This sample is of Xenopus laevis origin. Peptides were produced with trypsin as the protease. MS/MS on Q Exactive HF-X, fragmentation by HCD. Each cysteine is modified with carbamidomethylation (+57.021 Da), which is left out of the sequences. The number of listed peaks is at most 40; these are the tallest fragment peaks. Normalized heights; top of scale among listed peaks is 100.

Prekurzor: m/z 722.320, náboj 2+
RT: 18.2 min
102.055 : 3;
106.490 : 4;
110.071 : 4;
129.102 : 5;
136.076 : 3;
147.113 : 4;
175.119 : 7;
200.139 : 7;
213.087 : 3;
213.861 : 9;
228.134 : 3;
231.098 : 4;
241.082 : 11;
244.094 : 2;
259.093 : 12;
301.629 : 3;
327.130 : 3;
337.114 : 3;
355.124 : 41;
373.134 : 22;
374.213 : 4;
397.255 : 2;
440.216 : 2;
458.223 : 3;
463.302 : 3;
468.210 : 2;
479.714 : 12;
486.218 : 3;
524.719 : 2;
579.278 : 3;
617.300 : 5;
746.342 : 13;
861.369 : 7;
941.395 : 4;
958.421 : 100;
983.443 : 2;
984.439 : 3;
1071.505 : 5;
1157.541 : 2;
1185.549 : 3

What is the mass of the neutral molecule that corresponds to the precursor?
1442.625 Da, from (m/z − 1.00728) × 2.

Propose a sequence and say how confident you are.
EENLPDENEAQR
Assignment confidence: secure, 99%

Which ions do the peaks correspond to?
102.055 is a1; 175.119 is y1; 200.139 is internal-NL-28; 213.087 is internal-PD; 228.134 is internal-NL; 231.098 is a2; 241.082 is b2-18; 244.094 is internal-EN; 259.093 is b2; 355.124 is b3-18; 373.134 is b3; 374.213 is y3; 440.216 is internal-NLPD; 458.223 is a4; 468.210 is b4-18; 479.714 is y8^2; 486.218 is b4; 617.300 is y5; 746.342 is y6; 861.369 is y7; 958.421 is y8; 1071.505 is y9; 1185.549 is y10

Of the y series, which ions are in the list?
y1, y3, y5, y6, y7, y8, y9 and y10.

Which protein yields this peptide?
Golgi integral membrane protein 4 (golim4.S, A0A974HHV0), residues 572 to 583.